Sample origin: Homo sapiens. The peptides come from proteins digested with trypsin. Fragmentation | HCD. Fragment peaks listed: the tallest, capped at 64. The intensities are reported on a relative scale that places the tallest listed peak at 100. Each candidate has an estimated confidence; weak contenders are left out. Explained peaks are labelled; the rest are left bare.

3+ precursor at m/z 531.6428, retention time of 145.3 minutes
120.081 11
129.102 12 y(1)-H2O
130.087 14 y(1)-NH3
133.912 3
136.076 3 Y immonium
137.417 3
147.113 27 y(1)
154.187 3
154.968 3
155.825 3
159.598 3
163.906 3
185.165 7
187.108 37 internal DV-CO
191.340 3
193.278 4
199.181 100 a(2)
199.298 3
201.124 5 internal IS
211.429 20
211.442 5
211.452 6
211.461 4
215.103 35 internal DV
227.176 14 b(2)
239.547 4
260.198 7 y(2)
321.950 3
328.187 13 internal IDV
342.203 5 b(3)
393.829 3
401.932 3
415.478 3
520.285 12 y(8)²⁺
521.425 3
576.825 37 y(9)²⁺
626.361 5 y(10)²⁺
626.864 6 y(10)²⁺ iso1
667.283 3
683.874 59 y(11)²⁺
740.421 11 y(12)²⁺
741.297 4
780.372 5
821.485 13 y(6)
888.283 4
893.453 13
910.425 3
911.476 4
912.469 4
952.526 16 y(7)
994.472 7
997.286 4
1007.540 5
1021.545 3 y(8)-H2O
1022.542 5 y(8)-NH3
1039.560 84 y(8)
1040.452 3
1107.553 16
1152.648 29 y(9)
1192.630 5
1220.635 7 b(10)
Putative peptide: LIDVISMYRELLK (0.99)
Precursor neutral mass: 1591.907 Da